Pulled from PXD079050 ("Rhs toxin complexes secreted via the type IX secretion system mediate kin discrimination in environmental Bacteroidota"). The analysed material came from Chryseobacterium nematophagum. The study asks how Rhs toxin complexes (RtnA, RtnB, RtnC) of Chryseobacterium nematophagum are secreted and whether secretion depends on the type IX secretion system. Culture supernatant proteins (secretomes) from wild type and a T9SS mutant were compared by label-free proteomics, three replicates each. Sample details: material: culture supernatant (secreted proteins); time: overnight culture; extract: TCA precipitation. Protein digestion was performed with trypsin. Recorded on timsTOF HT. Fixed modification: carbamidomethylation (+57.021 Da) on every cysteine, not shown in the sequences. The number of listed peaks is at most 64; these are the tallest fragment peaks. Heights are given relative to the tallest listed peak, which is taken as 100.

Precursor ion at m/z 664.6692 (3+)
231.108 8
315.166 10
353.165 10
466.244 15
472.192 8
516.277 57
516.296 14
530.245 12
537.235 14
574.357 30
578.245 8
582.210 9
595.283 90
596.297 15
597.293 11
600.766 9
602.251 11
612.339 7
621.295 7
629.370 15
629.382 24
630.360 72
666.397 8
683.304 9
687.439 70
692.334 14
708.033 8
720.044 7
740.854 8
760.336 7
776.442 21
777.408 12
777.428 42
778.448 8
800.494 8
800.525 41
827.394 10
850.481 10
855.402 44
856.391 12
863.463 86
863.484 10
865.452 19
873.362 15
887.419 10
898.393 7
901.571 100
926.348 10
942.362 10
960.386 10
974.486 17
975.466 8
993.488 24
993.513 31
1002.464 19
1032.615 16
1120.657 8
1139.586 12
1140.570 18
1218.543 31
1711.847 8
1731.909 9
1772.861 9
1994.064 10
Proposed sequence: LAEDTDNNSMTILNSLLK [fairly high]
Modified residues: none
Chemical formula: C83H142N22O32S
Theoretical neutral mass: 1990.9881 Da
Mass error: -1.2 ppm
Matched intensity: 24%
Measured neutral mass: 1990.986 Da
Order not fixed by the main ion series: L1-T5, D6-N8, N14-K18
Interpreted peaks:
- 574.357: y5
- 687.439: y6
- 800.525: y7
- 901.571: y8
- 1032.615: y9
- 530.245: b5
- 873.362: b8
- 960.386: b9
- 315.166: int. LNS
Looks chimeric with: THNLEPYFESFINNLR (3+, m/z 665.32): b4 466.244, b5 595.283, y5 629.370, b6 692.334, y6 776.442, b7 855.402, b8 1002.464, y9 1139.586, b10 1218.543